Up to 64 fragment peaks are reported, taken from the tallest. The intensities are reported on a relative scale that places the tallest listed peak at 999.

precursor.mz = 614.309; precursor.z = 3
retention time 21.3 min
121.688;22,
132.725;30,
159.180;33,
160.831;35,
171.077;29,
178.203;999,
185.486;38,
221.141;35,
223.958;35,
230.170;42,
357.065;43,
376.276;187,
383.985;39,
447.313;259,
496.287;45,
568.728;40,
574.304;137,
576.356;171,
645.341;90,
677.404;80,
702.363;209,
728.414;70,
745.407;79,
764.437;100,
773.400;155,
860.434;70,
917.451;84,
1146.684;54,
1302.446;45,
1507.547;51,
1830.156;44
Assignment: (tmt)-SQEAGASGC(cam)STEAK(tmt)
Estimated probability: 0.99
Chemical formula: C68[13C]8H127N19[15N]2O29S
Measured neutral mass: 1839.905 Da
Order not fixed by the main ion series: S1-E3
Identified fragments: 376.276 (y1), 447.313 (y2), 576.356 (y3), 677.404 (y4), 764.437 (y5), 574.304 (b3), 645.341 (b4), 702.363 (b5), 773.400 (b6), 860.434 (b7), 917.451 (b8), 745.407 (a6), 230.170 (tag ion)

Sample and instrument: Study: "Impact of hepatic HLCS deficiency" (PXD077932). organism=Mus musculus. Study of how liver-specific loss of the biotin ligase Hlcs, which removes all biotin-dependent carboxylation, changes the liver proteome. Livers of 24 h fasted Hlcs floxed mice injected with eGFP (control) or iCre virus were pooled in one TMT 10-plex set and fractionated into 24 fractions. Experimental condition: run type: fraction series; material: liver; genotype: Hlcs floxed; time: 24 h fasted; tmt mix: eGFP-injected control and iCre-injected Hlcs liver knockout; fraction: 11. enzyme=trypsin. Run on Orbitrap Fusion Lumos, fragmented with HCD.